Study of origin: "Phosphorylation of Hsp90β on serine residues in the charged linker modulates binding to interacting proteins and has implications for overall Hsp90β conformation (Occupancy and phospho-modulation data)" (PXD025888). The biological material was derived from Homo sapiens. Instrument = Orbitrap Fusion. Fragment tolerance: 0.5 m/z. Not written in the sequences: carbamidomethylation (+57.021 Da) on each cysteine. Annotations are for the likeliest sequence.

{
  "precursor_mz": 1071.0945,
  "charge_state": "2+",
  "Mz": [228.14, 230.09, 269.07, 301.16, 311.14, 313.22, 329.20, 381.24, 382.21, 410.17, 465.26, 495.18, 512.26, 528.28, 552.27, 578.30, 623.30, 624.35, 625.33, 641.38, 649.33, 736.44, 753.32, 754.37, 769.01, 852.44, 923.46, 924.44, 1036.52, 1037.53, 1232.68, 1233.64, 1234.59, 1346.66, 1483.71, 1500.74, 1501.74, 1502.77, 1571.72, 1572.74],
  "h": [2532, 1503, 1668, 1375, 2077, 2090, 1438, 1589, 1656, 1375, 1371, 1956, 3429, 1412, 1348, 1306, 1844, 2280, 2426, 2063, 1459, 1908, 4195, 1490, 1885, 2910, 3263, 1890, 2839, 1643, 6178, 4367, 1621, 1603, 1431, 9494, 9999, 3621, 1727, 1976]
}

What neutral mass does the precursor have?
First m/z − 1.00728, then × 2: 2140.174 Da.

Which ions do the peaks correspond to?
y4 (512.26), y5 +I (625.33), y6 +Q (753.32), y7 +V (852.44), y8 +A (923.46), y9 +L (1036.52), y11 +PV (1232.68), y12 +N (1346.66), y14 +PG (1500.74), y15 +A (1571.72), b3 +LGG (228.14), b7 (641.38), y3-NH3 (381.24), y4-NH3 (495.18), y6-NH3 (736.44), y14-NH3 (1483.71), b6-H2O (552.27), b7-H2O (623.30), b7-NH3 (624.35), a4 (313.22), y6 M+1 (754.37), y8 M+1 (924.44), y9 M+1 (1037.53), y11 M+1 (1233.64), y14 M+1 (1501.74), y15 M+1 (1572.74)

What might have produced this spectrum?
LGGLTQAPGNPVLAVQINQDK[+8.0142]
Probability: 99%

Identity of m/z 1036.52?
It is y9 at m/z 1036.52: the last 9 residues (LAVQINQDK), charge 1+.

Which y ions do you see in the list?
y4, y5, y6, y7, y8, y9, y11, y12, y14 and y15.

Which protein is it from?
Splicing factor U2AF 65 kDa subunit (U2AF2, P26368), residues 175 to 195.

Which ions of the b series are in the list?
b3 and b7.